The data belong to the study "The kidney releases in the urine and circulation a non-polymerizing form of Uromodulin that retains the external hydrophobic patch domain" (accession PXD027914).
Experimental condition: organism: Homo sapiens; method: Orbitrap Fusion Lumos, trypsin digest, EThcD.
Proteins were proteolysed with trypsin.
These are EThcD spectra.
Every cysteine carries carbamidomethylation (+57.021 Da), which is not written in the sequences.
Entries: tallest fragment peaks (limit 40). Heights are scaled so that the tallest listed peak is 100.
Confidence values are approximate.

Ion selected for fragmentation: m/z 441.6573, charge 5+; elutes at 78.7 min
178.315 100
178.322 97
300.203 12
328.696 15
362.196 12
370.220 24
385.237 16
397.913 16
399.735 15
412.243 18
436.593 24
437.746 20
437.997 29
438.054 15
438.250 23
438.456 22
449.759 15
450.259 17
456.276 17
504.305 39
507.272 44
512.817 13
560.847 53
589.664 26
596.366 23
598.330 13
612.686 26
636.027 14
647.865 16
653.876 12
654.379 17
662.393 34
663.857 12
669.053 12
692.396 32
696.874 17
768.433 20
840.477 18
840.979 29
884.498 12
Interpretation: KGPLFTHLLLADEINRAPAK
Confidence: possible
Also possible: KGPIFTHLLLADEINRAPAK - possible
Neutral mass: 2203.250 Da
Assigned peaks (best match): 328.696 [y6++], 385.237 [y7++], 449.759 [y8++], 507.272 [y9++], 362.196 [y10+++], 370.220 [z4+], 647.865 [z12++], 598.330 [z16+++], 636.027 [z17+++], 504.305 [b9++], 560.847 [b10++], 596.366 [b11++], 397.913 [b11+++], 653.876 [b12++], 300.203 [c3+], 399.735 [c7++], 456.276 [c8++], 512.817 [c9++], 662.393 [c12++], 840.477 [c15++], 612.686 [c16+++], 692.396 [c19+++], 438.054 [precursor-H2O^5], 438.250 [precursor-NH3^5], 450.259 [y8++ 13C], 654.379 [b12++ 13C], 840.979 [c15++ 13C]